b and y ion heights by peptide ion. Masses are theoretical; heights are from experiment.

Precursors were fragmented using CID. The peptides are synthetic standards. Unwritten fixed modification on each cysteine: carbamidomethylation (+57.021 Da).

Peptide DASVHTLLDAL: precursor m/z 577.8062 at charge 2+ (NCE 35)
mz:187.071 ab:4 (b2)
mz:203.139 ab:8 (y2)
mz:274.103 ab:1 (b3)
mz:318.166 ab:9 (y3)
mz:419.227 ab:4 (b8++)
mz:431.250 ab:11 (y4)
mz:476.740 ab:13 (b9++)
mz:484.774 ab:4 (y9++)
mz:510.231 ab:3 (b5)
mz:512.259 ab:100 (b10++)
mz:520.293 ab:2 (y10++)
mz:544.334 ab:1 (y5)
mz:611.278 ab:1 (b6)
mz:724.362 ab:14 (b7)
mz:782.441 ab:2 (y7)
mz:837.446 ab:38 (b8)
mz:881.509 ab:2 (y8)
mz:952.473 ab:28 (b9)
mz:968.541 ab:3 (y9)
mz:1023.511 ab:24 (b10)

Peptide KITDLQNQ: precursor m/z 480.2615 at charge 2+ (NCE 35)
mz:147.076 ab:9 (y1)
mz:242.186 ab:13 (b2)
mz:261.119 ab:58 (y2)
mz:343.234 ab:28 (b3)
mz:350.205 ab:3 (b6++)
mz:389.178 ab:32 (y3)
mz:407.227 ab:5 (b7++)
mz:458.261 ab:47 (b4)
mz:502.262 ab:14 (y4)
mz:571.345 ab:46 (b5)
mz:617.289 ab:23 (y5)
mz:699.404 ab:100 (b6)
mz:718.337 ab:20 (y6)
mz:813.446 ab:34 (b7)
mz:831.421 ab:2 (y7)

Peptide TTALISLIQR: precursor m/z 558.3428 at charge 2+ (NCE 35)
mz:175.119 ab:6 (y1)
mz:274.140 ab:2 (b3)
mz:303.178 ab:27 (y2)
mz:387.224 ab:18 (b4)
mz:416.262 ab:39 (y3)
mz:457.295 ab:2 (y8++)
mz:500.308 ab:65 (b5)
mz:507.819 ab:4 (y9++)
mz:587.340 ab:4 (b6)
mz:616.378 ab:100 (y5)
mz:700.424 ab:20 (b7)
mz:729.462 ab:47 (y6)
mz:813.508 ab:12 (b8)
mz:941.567 ab:14 (b9)

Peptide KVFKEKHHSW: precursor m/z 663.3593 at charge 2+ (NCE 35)
mz:292.129 ab:20 (y2)
mz:375.239 ab:10 (b3)
mz:412.196 ab:20 (y6++)
mz:429.188 ab:55 (y3)
mz:503.334 ab:45 (b4)
mz:517.798 ab:45 (b8++)
mz:549.778 ab:25 (y8++)
mz:561.314 ab:100 (b9++)
mz:566.247 ab:80 (y4)
mz:599.312 ab:50 (y9++)
mz:632.377 ab:40 (b5)
mz:694.342 ab:30 (y5)
mz:760.472 ab:65 (b6)
mz:823.385 ab:15 (y6)
mz:897.531 ab:10 (b7)
mz:951.480 ab:30 (y7)
mz:1034.589 ab:25 (b8)
mz:1098.548 ab:45 (y8)
mz:1121.621 ab:5 (b9)

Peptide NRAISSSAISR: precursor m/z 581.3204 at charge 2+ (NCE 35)
mz:175.119 ab:11 (y1)
mz:262.151 ab:8 (y2)
mz:271.151 ab:20 (b2)
mz:310.672 ab:1 (y6++)
mz:315.172 ab:2 (b6++)
mz:342.188 ab:5 (b3)
mz:354.188 ab:1 (y7++)
mz:358.688 ab:6 (b7++)
mz:375.235 ab:5 (y3)
mz:394.206 ab:2 (b8++)
mz:410.730 ab:5 (y8++)
mz:446.272 ab:9 (y4)
mz:450.749 ab:1 (b9++)
mz:455.272 ab:12 (b4)
mz:494.265 ab:5 (b10++)
mz:524.299 ab:19 (y10++)
mz:533.304 ab:15 (y5)
mz:542.305 ab:10 (b5)
mz:620.336 ab:28 (y6)
mz:629.337 ab:5 (b6)
mz:707.368 ab:89 (y7)
mz:716.369 ab:7 (b7)
mz:787.406 ab:46 (b8)
mz:820.452 ab:57 (y8)
mz:891.489 ab:100 (y9)
mz:900.490 ab:47 (b9)
mz:987.522 ab:38 (b10)

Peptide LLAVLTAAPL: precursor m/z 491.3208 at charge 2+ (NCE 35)
mz:227.175 ab:13 (b2)
mz:229.155 ab:100 (y2)
mz:298.213 ab:2 (b3)
mz:300.192 ab:15 (y3)
mz:371.229 ab:13 (y4)
mz:397.281 ab:32 (b4)
mz:472.277 ab:55 (y5)
mz:510.365 ab:53 (b5)
mz:585.361 ab:36 (y6)
mz:611.413 ab:36 (b6)
mz:682.450 ab:21 (b7)
mz:753.487 ab:87 (b8)
mz:755.466 ab:9 (y8)
mz:850.540 ab:40 (b9)
mz:868.550 ab:9 (y9)

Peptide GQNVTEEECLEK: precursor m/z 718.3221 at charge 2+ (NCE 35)
mz:276.155 ab:2 (y2)
mz:300.130 ab:7 (b3)
mz:389.239 ab:3 (y3)
mz:399.199 ab:18 (b4)
mz:500.246 ab:5 (b5)
mz:549.270 ab:12 (y4)
mz:625.782 ab:8 (y10++)
mz:629.289 ab:7 (b6)
mz:678.313 ab:12 (y5)
mz:689.811 ab:1 (y11++)
mz:758.332 ab:4 (b7)
mz:807.355 ab:21 (y6)
mz:887.374 ab:6 (b8)
mz:936.398 ab:23 (y7)
mz:1037.446 ab:100 (y8)
mz:1047.405 ab:2 (b9)
mz:1136.514 ab:12 (y9)
mz:1160.489 ab:4 (b10)
mz:1250.557 ab:20 (y10)
mz:1289.531 ab:9 (b11)

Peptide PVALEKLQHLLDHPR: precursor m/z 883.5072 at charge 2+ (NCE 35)
mz:268.166 ab:3 (b3)
mz:272.172 ab:8 (y2)
mz:381.250 ab:6 (b4)
mz:409.231 ab:74 (y3)
mz:510.292 ab:8 (b5)
mz:524.258 ab:10 (y4)
mz:628.865 ab:3 (y10++)
mz:637.342 ab:15 (y5)
mz:638.387 ab:11 (b6)
mz:679.396 ab:5 (b12++)
mz:693.386 ab:5 (y11++)
mz:747.925 ab:6 (b13++)
mz:749.928 ab:8 (y12++)
mz:750.426 ab:23 (y6)
mz:751.471 ab:16 (b7)
mz:785.447 ab:6 (y13++)
mz:796.451 ab:6 (b14++)
mz:834.981 ab:10 (y14++)
mz:887.485 ab:2 (y7)
mz:1015.543 ab:21 (y8)
mz:1016.589 ab:23 (b9)
mz:1128.627 ab:24 (y9)
mz:1129.673 ab:24 (b10)
mz:1242.757 ab:16 (b11)
mz:1256.722 ab:18 (y10)
mz:1357.784 ab:100 (b12)
mz:1385.765 ab:5 (y11)
mz:1494.843 ab:18 (b13)
mz:1569.886 ab:2 (y13)
mz:1591.896 ab:5 (b14)

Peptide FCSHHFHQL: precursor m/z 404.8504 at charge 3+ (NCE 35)
mz:132.102 ab:2 (y1)
mz:260.160 ab:6 (y2)
mz:266.602 ab:3 (b4++)
mz:308.106 ab:23 (b2)
mz:335.132 ab:15 (b5++)
mz:341.177 ab:46 (y5++)
mz:395.138 ab:8 (b3)
mz:397.219 ab:2 (y3)
mz:409.706 ab:2 (y6++)
mz:453.222 ab:82 (y7++)
mz:477.195 ab:41 (b7++)
mz:532.197 ab:16 (b4)
mz:533.238 ab:100 (y8++)
mz:541.225 ab:51 (b8++)
mz:544.288 ab:11 (y4)
mz:669.256 ab:1 (b5)
mz:681.347 ab:8 (y5)